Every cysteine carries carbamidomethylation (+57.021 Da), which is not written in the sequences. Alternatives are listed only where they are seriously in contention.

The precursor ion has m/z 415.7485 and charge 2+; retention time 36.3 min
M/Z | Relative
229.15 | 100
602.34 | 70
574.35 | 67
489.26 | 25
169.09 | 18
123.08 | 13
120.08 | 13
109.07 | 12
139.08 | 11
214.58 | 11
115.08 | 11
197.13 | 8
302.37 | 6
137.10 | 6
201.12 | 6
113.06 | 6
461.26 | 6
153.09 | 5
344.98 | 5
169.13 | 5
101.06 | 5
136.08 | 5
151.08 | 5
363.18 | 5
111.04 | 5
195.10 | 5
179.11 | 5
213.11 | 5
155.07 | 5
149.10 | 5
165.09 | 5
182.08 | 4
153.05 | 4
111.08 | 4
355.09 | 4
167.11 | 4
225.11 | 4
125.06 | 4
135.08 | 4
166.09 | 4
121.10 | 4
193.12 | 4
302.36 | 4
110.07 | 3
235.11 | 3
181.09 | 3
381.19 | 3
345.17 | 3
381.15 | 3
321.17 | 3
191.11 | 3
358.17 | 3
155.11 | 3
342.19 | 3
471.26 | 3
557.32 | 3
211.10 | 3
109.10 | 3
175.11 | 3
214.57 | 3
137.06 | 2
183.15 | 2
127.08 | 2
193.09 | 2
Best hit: RQGFLPL
Probability correct: 50%
Assigned peaks:
- 120.08: immonium F
- 229.15: y2
- 342.19: b3
- 461.26: a4
- 489.26: b4
- 574.35: a5
- 602.34: b5

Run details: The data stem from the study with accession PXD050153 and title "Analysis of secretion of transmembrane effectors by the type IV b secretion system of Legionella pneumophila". Taxonomy: Legionella pneumophila. Proteolysis was carried out with trypsin. The measurements used Q Exactive as the mass spectrometer and HCD for fragmentation.